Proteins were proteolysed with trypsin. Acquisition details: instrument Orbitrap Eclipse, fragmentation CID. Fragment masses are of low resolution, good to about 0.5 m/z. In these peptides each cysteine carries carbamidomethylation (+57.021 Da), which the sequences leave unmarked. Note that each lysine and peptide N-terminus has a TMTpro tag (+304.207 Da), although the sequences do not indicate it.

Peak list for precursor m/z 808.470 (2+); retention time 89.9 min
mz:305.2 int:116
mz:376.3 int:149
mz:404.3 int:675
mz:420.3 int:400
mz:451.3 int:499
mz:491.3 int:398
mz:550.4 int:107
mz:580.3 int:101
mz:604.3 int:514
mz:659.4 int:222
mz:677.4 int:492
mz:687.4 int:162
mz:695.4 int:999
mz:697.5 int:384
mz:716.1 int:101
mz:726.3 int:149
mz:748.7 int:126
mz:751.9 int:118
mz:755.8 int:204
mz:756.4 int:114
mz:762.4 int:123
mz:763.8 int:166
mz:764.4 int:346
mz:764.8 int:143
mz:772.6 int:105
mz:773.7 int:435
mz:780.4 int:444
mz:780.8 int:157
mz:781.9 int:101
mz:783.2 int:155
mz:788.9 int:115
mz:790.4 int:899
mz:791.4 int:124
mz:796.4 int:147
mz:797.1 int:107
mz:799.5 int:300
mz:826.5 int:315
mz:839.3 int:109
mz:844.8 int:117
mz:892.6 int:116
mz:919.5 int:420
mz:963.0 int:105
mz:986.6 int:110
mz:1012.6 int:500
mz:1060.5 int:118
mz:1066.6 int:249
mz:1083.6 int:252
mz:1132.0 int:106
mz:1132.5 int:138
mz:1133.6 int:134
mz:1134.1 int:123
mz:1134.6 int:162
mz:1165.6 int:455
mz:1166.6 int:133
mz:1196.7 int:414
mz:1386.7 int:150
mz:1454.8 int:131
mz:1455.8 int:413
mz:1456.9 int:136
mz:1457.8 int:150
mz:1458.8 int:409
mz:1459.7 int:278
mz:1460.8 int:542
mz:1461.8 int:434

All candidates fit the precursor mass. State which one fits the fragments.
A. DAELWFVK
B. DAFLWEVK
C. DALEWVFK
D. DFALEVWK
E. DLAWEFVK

DLAWEFVK (E).

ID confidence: 0.99
Marked peaks: 420.3 is b1; 451.3 is y1; 550.4 is y2; 604.3 is b3; 697.5 is y3; 790.4 is b4; 791.4 is b4 isotope; 799.5 is parent-H2O++; 826.5 is y4; 919.5 is b5; 1012.6 is y5; 1066.6 is b6; 1083.6 is y6; 1165.6 is b7; 1166.6 is b7 isotope; 1196.7 is y7